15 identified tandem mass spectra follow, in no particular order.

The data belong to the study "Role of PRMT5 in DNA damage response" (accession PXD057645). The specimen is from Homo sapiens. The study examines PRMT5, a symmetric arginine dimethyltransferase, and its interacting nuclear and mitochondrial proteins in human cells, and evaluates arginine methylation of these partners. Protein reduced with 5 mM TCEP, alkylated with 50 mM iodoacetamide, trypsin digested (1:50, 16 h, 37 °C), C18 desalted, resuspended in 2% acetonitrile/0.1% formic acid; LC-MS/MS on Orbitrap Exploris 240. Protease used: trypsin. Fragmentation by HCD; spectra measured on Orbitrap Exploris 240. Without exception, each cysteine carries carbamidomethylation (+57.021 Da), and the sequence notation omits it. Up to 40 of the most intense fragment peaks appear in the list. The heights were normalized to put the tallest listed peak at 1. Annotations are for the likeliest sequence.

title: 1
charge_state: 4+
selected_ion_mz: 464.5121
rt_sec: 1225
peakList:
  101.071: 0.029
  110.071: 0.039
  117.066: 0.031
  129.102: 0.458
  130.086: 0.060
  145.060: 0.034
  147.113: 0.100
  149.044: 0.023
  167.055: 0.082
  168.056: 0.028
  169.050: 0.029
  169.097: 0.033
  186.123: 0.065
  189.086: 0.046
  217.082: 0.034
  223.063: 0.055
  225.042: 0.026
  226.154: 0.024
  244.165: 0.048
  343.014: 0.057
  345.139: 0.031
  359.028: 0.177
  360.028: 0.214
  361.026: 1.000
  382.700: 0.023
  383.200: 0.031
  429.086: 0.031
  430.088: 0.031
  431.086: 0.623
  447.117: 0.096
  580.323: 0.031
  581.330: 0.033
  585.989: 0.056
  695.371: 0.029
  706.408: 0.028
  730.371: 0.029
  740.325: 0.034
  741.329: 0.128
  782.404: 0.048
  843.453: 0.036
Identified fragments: 147.113 is y(1), 244.165 is y(2), 730.371 is y(6), 843.453 is y(7), 706.408 is y(12)++, 585.989 is y(15)+++, 129.102 is y(1)-H2O, 130.086 is y(1)-NH3, 226.154 is y(2)-H2O, 169.097 is b(2)-H2O, 101.071 is imm Q
Candidates, best first: {"VSEQVKNVKLNEDKPK": 0.90}
Error: -1.0 ppm
Bond coverage: 6 of 15
Protein match: Peptidyl-prolyl cis-trans isomerase FKBP3 (FKBP3, Q00688)

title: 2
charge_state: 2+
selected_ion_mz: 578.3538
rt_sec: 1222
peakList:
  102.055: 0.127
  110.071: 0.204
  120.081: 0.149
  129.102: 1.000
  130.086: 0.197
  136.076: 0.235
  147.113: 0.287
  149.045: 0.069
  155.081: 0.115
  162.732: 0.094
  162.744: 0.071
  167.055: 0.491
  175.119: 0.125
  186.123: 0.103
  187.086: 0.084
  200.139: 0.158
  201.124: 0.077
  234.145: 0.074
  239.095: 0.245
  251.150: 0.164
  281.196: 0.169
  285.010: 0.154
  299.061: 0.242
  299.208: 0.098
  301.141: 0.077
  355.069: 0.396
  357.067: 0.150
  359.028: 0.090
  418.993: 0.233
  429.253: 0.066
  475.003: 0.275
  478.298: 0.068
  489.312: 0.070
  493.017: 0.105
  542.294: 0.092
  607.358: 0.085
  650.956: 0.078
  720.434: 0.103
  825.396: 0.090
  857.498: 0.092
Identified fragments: 147.113 is y(1), 607.358 is y(5), 720.434 is y(6), 857.498 is y(7), 429.253 is y(7)++, 186.123 is b(2), 299.208 is b(3), 129.102 is y(1)-H2O, 130.086 is y(1)-NH3, 281.196 is b(3)-H2O, 110.071 is imm H, 120.081 is imm F
Candidates, best first: {"GKLHIFNAKK": 0.99}
Error: +0.5 ppm
Bond coverage: 5 of 9
Protein match: PHD finger protein 6 (PHF6, Q8IWS0)

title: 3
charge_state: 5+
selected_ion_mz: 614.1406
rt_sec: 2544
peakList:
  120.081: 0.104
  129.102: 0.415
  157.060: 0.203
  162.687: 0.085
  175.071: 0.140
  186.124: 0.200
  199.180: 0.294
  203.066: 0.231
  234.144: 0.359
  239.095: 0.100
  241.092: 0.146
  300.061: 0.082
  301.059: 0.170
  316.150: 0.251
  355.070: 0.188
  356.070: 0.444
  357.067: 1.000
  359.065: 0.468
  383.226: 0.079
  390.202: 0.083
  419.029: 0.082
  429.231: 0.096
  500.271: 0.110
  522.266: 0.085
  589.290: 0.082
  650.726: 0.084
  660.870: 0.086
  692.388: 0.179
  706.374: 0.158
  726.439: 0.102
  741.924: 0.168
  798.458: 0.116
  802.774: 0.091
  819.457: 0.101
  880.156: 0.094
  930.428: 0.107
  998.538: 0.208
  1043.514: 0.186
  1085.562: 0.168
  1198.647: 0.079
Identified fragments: 234.144 is y(2), 998.538 is y(8), 1085.562 is y(9), 1198.647 is y(10), 692.388 is y(12)++, 741.924 is y(13)++, 798.458 is y(14)++, 880.156 is y(23)+++, 203.066 is b(2), 316.150 is b(3), 429.231 is b(4), 129.102 is y(1)-H2O, 175.071 is a(2)
Candidates, best first: {"SDLLLSGRDWNTLIVGKLSPWIRPDSK": 0.90}
Error: +0.1 ppm
Bond coverage: 10 of 26
Protein match: Protein arginine N-methyltransferase 5 (PRMT5, O14744)

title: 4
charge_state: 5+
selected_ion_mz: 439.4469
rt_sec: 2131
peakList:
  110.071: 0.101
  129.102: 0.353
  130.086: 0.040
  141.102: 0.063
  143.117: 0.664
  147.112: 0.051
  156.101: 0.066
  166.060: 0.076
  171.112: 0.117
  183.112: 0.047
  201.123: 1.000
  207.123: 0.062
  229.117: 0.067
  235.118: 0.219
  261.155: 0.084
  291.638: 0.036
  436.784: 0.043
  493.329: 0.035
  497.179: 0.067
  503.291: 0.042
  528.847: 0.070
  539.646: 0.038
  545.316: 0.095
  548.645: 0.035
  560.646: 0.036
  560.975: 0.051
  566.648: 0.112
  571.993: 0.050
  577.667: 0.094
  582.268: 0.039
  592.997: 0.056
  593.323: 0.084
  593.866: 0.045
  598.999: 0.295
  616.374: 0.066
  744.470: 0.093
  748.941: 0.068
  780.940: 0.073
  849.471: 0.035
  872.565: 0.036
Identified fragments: 147.112 is y(1), 261.155 is y(2), 503.291 is y(4), 616.374 is y(5), 744.470 is y(6), 872.565 is y(7), 436.784 is y(7)++, 493.329 is y(8)++, 528.847 is y(9)++, 780.940 is y(13)++, 849.471 is y(14)++, 566.648 is y(14)+++, 598.999 is y(15)+++, 171.112 is b(2), 129.102 is y(1)-H2O, 130.086 is y(1)-NH3, 748.941 is y(13)-CH4SO++, 143.117 is a(2), 201.123 is internal DI-CO, 207.123 is internal PH-CO, 229.117 is internal DI, 235.118 is internal PH, 497.179 is internal PHM[Oxidation]D, 110.071 is imm H
Candidates, best first: {"AVDIPHM[Oxidation]DIEALKKLNKNK": 0.99}
Error: -0.3 ppm
Bond coverage: 12 of 18
Protein match: Large ribosomal subunit protein uL1 (RPL10A, P62906)

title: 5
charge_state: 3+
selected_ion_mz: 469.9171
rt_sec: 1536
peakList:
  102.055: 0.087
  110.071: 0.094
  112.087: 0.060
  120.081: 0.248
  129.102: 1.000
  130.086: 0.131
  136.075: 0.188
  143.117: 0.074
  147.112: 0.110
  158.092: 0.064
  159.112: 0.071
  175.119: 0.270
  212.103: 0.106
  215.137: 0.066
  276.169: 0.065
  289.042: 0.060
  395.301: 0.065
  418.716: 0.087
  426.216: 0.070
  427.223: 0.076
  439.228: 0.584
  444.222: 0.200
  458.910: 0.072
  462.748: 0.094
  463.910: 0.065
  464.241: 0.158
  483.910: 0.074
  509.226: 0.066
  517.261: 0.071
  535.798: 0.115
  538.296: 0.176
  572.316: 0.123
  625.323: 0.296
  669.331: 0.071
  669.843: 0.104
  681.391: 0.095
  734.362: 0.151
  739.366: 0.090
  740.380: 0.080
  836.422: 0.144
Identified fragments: 175.119 is y(1), 439.228 is y(3), 538.296 is y(4), 625.323 is y(5), 739.366 is y(6), 836.422 is y(7), 418.716 is y(7)++, 444.222 is b(4), 572.316 is b(5), 158.092 is y(1)-NH3, 426.216 is b(4)-H2O, 463.910 is p-H2O+++, 464.241 is p-NH3+++, 212.103 is internal PN, 276.169 is internal KF, 112.087 is imm R-NH3, 120.081 is imm F, 136.075 is imm Y
Candidates, best first: {"[Gln->pyro-Glu]-QGKFKPNSVTYR": 0.99}
Error: -0.8 ppm
Bond coverage: 7 of 11
Protein match: ATP-dependent RNA helicase DHX30 (DHX30, Q7L2E3)

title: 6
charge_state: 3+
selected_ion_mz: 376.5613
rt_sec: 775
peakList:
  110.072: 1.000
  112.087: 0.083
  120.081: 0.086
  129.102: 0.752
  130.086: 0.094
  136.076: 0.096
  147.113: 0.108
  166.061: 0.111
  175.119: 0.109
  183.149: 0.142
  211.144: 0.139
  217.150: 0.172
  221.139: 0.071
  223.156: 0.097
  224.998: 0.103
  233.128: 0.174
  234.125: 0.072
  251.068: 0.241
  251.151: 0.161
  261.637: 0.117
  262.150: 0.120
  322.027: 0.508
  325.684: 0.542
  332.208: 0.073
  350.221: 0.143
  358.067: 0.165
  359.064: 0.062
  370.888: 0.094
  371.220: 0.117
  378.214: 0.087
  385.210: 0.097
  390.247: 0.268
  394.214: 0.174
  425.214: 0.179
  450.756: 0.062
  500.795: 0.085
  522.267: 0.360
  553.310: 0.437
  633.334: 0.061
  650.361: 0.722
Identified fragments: 147.113 is y(1), 390.247 is y(3), 553.310 is y(4), 650.361 is y(5), 325.684 is y(5)++, 394.214 is y(6)++, 450.756 is y(7)++, 129.102 is y(1)-H2O, 130.086 is y(1)-NH3, 633.334 is y(5)-NH3, 385.210 is y(6)-H2O++, 211.144 is b(2)-NH3, 370.888 is p-NH3+++, 223.156 is internal IH-CO, 251.151 is internal IH, 350.221 is internal VIH, 110.072 is imm H, 112.087 is imm R-NH3, 136.076 is imm Y, 371.220 is p-NH3+++ M+1
Candidates, best first: {"KVIHPYSRK": 0.99}
Error: +0.8 ppm
Bond coverage: 6 of 8
Protein match: Translation machinery-associated protein 16 (TMA16, Q96EY4)

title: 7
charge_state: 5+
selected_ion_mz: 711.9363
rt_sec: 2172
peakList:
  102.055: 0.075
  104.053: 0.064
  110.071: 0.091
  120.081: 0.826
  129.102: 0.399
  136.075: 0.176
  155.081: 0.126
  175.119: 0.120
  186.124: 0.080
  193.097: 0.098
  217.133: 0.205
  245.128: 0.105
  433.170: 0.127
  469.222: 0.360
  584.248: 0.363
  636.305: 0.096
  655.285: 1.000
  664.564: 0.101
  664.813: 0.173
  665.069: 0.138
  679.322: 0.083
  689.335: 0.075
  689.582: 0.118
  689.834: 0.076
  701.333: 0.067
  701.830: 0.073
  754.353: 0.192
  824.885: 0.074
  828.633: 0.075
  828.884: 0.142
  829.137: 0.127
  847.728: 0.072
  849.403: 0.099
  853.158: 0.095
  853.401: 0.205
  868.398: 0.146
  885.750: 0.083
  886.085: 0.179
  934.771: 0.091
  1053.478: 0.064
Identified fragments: 175.119 is y(1), 469.222 is y(3), 584.248 is y(4), 655.285 is y(5), 754.353 is y(6), 868.398 is y(7), 1053.478 is y(9), 245.128 is b(2), 934.771 is b(24)+++, 217.133 is a(2), 155.081 is internal PG, 433.170 is internal PGYD, 102.055 is imm E, 104.053 is imm M, 110.071 is imm H, 120.081 is imm F, 136.075 is imm Y
Candidates, best first: {"FPGYDSESKEFNAEVHRKHIMGQNVADYMR": 0.90}
Error: -0.2 ppm
Bond coverage: 8 of 29
Protein match: Large ribosomal subunit protein uL18 (RPL5, P46777)

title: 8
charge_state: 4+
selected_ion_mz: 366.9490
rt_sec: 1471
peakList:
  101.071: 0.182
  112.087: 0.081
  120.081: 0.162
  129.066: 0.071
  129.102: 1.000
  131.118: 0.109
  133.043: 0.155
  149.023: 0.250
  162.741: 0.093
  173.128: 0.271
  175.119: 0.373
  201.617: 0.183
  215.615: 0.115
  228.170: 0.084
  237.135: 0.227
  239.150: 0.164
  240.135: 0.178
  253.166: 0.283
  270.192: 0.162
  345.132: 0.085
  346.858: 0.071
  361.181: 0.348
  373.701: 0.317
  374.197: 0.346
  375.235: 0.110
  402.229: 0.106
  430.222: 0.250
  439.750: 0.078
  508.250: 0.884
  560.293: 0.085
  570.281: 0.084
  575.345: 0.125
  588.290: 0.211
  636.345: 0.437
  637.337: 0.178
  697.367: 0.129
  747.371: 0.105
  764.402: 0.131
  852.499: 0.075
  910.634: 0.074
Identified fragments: 175.119 is y(1), 361.181 is y(3), 508.250 is y(4), 636.345 is y(5), 764.402 is y(6), 270.192 is b(2), 430.222 is b(3), 215.615 is b(3)++, 588.290 is b(5), 747.371 is y(6)-NH3, 373.701 is y(6)-H2O++, 253.166 is b(2)-NH3, 570.281 is b(5)-H2O, 402.229 is a(3), 560.293 is a(5), 101.071 is imm Q, 112.087 is imm R-NH3, 120.081 is imm F, 133.043 is imm C(cam)
Candidates, best first: {"LRCASIQKFGER": 0.99}
Error: +0.1 ppm
Bond coverage: 8 of 11
Protein match: Albumin (ALB, P02769)

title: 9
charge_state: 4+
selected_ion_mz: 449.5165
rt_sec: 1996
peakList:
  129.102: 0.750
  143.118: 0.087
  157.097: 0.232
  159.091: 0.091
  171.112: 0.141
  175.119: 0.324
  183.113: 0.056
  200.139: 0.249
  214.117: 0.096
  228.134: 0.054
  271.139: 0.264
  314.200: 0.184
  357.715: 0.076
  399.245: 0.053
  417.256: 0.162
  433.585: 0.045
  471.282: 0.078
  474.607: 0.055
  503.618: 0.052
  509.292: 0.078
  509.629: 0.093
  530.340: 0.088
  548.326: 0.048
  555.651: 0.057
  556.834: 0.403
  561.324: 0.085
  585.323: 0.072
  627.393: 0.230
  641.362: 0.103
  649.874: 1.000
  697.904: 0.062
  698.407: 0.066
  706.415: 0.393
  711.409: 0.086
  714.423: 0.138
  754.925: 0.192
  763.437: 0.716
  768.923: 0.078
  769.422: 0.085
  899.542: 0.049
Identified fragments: 175.119 is y(1), 417.256 is y(3), 530.340 is y(4), 627.393 is y(5), 314.200 is y(5)++, 698.407 is y(6), 399.245 is b(7)++
Candidates, best first: {"KVLAEKQNSVAPLELR": 0.90}
Error: +0.3 ppm
Bond coverage: 6 of 15
Protein match: Cardiomyopathy-associated protein 5 (CMYA5, Q8N3K9)

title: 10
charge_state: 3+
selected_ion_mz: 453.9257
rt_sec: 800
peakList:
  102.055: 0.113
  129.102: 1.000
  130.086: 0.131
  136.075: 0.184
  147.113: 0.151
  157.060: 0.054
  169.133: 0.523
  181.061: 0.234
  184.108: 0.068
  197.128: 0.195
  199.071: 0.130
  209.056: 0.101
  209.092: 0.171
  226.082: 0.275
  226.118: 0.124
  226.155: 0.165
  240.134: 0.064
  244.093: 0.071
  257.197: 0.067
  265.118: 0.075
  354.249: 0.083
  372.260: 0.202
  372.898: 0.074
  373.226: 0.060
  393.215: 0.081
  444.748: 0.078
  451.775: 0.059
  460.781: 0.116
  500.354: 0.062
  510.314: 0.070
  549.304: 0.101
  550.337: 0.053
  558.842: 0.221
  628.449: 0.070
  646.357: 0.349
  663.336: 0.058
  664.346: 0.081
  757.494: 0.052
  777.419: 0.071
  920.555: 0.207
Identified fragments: 147.113 is y(1), 372.260 is y(3), 500.354 is y(4), 628.449 is y(5), 757.494 is y(6), 920.555 is y(7), 460.781 is y(7)++, 510.314 is y(8)++, 558.842 is y(9)++, 372.898 is y(9)+++, 244.093 is b(2), 129.102 is y(1)-H2O, 130.086 is y(1)-NH3, 257.197 is y(2)-H2O, 354.249 is y(3)-H2O, 451.775 is y(7)-H2O++, 226.082 is b(2)-H2O, 102.055 is a(1), 549.304 is internal YEKK, 136.075 is imm Y
Candidates, best first: {"ENPVYEKKPKK": 0.99}
Error: -0.4 ppm
Bond coverage: 8 of 10
Protein match: Large ribosomal subunit protein uL18 (RPL5, P46777)

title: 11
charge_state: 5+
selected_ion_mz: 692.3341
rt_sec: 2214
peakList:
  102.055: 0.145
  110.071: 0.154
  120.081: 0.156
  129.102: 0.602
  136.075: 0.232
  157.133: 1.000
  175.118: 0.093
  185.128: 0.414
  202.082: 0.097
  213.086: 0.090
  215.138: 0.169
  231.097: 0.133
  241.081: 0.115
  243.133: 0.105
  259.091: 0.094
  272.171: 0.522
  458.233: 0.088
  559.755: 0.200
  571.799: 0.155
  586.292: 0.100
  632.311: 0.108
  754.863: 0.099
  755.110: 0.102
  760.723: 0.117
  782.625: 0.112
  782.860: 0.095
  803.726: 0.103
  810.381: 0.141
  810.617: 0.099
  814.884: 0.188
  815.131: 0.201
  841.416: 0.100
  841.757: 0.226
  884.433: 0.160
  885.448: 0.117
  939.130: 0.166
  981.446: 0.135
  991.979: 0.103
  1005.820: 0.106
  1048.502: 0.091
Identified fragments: 175.118 is y(1), 272.171 is y(2), 458.233 is y(4), 586.292 is y(5), 810.381 is y(7), 981.446 is y(9), 559.755 is y(10)++, 803.726 is y(20)+++, 841.416 is y(21)+++, 884.433 is y(22)+++, 1005.820 is y(25)+++, 185.128 is b(2), 157.133 is a(2), 202.082 is internal SN, 215.138 is internal LE-CO, 231.097 is internal EE-CO, 241.081 is internal EE-H2O, 243.133 is internal LE, 259.091 is internal EE, 102.055 is imm E, 110.071 is imm H, 136.075 is imm Y, 841.757 is y(21)+++ M+1
Candidates, best first: {"ALEESNYELEGKIKEWYEKHGNSHQGEPR": 0.90}
Error: +0.2 ppm
Bond coverage: 12 of 28
Protein match: Keratin, type I cytoskeletal 10 (KRT10, P13645)

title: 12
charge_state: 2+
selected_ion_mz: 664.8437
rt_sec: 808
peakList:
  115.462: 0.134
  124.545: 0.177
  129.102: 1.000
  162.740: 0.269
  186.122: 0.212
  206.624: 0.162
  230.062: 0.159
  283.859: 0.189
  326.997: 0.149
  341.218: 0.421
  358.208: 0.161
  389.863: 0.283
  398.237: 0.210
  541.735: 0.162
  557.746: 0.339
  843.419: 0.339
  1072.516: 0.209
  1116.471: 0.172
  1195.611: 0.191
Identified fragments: 341.218 is y(3), 398.237 is y(4), 843.419 is y(9), 1072.516 is y(11), 358.208 is b(4), 129.102 is y(1)-H2O
Candidates, best first: {"AGKTQGSETAGPPK": 0.90}
Error: -0.3 ppm
Bond coverage: 5 of 13
Protein match: Surfeit locus protein 6 (SURF6, O75683)

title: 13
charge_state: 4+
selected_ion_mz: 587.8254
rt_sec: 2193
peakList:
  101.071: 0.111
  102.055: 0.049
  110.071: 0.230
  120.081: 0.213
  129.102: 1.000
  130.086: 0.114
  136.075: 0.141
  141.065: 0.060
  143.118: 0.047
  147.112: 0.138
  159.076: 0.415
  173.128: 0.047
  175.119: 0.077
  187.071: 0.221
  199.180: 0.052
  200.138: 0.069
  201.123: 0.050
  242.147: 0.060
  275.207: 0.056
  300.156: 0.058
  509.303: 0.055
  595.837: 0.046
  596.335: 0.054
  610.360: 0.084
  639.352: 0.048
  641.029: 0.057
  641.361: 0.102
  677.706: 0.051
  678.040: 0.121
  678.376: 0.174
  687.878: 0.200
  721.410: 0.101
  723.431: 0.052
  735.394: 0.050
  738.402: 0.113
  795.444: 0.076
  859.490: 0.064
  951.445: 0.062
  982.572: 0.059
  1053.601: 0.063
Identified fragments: 147.112 is y(1), 275.207 is y(2), 509.303 is y(4), 610.360 is y(5), 723.431 is y(6), 982.572 is y(8), 1053.601 is y(9), 595.837 is y(10)++, 639.352 is y(11)++, 687.878 is y(12)++, 738.402 is y(13)++, 641.029 is y(17)+++, 721.410 is y(19)+++, 187.071 is b(2), 300.156 is b(3), 129.102 is y(1)-H2O, 130.086 is y(1)-NH3, 159.076 is a(2), 200.138 is internal AK, 242.147 is internal LQ, 101.071 is imm Q, 110.071 is imm H, 120.081 is imm F, 136.075 is imm Y, 596.335 is y(10)++ M+1, 641.361 is y(17)+++ M+1
Candidates, best first: {"DALQGFKITPSHAMKITYAKK": 0.99}
Error: +0.1 ppm
Bond coverage: 14 of 20
Protein match: U2 small nuclear ribonucleoprotein B'' (SNRPB2, P08579)

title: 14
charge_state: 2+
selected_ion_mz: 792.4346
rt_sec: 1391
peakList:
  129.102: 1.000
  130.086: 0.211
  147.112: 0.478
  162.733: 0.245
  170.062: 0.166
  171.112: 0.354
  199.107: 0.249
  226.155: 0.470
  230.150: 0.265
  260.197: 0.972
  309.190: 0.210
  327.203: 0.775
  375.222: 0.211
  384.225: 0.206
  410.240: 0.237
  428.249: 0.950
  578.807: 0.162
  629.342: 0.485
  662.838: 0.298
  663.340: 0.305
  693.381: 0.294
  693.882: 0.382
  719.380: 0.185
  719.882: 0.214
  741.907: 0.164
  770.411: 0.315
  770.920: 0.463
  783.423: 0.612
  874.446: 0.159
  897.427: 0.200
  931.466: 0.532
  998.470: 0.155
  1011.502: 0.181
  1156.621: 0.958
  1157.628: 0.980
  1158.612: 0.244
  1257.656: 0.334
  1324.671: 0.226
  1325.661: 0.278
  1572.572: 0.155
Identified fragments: 147.112 is y(1), 260.197 is y(2), 375.222 is y(3), 874.446 is y(8), 931.466 is y(9), 1156.621 is y(11), 578.807 is y(11)++, 1257.656 is y(12), 629.342 is y(12)++, 693.381 is y(13)++, 741.907 is y(14)++, 199.107 is b(2), 327.203 is b(3), 428.249 is b(4), 1324.671 is b(13), 662.838 is b(13)++, 719.380 is b(14)++, 129.102 is y(1)-H2O, 130.086 is y(1)-NH3, 309.190 is b(3)-H2O, 410.240 is b(4)-H2O, 171.112 is a(2), 783.423 is p-H2O++, 226.155 is internal PK, 230.150 is internal KT, 384.225 is internal TPKG, 663.340 is b(13)++ M+1, 693.882 is y(13)++ M+1, 719.882 is b(14)++ M+1, 1157.628 is y(11) M+1
Candidates, best first: {"TPKTPKGPSSVEDIK": 0.99}
Error: -1.3 ppm
Bond coverage: 9 of 14
Protein match: Nucleophosmin (NPM1, P06748)

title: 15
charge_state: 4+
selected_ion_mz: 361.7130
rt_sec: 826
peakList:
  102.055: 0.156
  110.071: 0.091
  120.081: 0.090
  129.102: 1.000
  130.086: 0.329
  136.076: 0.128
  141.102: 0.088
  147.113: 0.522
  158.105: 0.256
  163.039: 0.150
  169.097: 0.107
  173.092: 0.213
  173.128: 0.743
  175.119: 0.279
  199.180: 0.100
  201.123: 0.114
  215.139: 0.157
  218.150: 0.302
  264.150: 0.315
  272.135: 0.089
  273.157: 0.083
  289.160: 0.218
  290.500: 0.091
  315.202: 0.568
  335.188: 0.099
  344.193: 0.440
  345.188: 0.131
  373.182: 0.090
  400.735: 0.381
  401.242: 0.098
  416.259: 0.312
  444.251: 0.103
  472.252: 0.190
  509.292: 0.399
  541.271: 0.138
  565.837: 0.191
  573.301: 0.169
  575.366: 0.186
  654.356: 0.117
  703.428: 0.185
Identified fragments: 175.119 is y(1), 575.366 is y(5), 703.428 is y(6), 416.259 is y(7)++, 509.292 is y(9)++, 565.837 is y(10)++, 173.092 is a(2), 102.055 is imm E
Candidates, best first: {"AEIIADKQSGKKR": 0.99}
Error: +1.6 ppm
Bond coverage: 6 of 12
Protein match: Heterogeneous nuclear ribonucleoprotein A0 (HNRNPA0, Q13151)